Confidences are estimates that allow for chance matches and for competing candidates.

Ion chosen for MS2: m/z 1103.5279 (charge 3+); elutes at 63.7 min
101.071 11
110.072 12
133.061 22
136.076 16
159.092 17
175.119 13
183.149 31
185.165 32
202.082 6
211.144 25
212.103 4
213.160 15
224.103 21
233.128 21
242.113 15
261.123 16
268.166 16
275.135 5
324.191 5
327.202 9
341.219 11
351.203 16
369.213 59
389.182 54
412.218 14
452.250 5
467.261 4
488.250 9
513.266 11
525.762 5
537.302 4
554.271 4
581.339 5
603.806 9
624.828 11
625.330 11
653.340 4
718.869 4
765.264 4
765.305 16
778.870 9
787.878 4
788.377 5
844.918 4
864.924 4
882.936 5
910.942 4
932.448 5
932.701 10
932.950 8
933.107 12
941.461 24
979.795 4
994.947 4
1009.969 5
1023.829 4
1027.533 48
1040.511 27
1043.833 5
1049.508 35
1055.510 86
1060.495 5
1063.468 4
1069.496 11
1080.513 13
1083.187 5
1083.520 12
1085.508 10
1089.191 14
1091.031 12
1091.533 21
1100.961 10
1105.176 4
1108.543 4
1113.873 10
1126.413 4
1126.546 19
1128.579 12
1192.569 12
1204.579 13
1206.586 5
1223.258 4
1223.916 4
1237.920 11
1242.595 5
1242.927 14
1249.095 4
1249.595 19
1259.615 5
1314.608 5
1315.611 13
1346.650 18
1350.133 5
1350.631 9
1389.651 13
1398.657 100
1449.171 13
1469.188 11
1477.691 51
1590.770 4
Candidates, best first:
1. [+43.0058]-TPIGTPAMNMATPTPGHIMSMTPEQLQAWR | firm, 99%
Molecular formula: C142H226N40O43S4 | Mass error: +0.3 ppm | Bonds covered: 18 of 29 | Species: Homo sapiens
Identified fragments: 175.119 is y1 | 1027.533 is y8 | 1128.579 is y9 | 1259.615 is y10 | 1346.650 is y11 | 1477.691 is y12 | 1590.770 is y13 | 941.461 is y16^2 | 1040.511 is y18^2 | 1091.031 is y19^2 | 1126.546 is y20^2 | 1249.095 is y22^2 | 1314.608 is y23^2 | 1350.133 is y24^2 | 1398.657 is y25^2 | 1449.171 is y26^2 | 1055.510 is y29^3 | 242.113 is b2 | 412.218 is b4 | 513.266 is b5 | 1242.595 is y10-17 | 932.448 is y16-18^2 | 932.950 is y16-17^2 | 1389.651 is y25-18^2 | 1469.188 is y27-17^2 | 224.103 is b2-18 | 327.202 is a3 | 268.166 is internal PIG | 369.213 is internal PIGT | 537.302 is internal PIGTPA | 101.071 is Q immonium | 110.072 is H immonium | 159.092 is W immonium | 1091.533 is y19^2 iso1 | 1350.631 is y24^2 iso1

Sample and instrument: The sample originates from Homo sapiens. Peptides were produced with trypsin as the protease. Method used for fragmentation: HCD.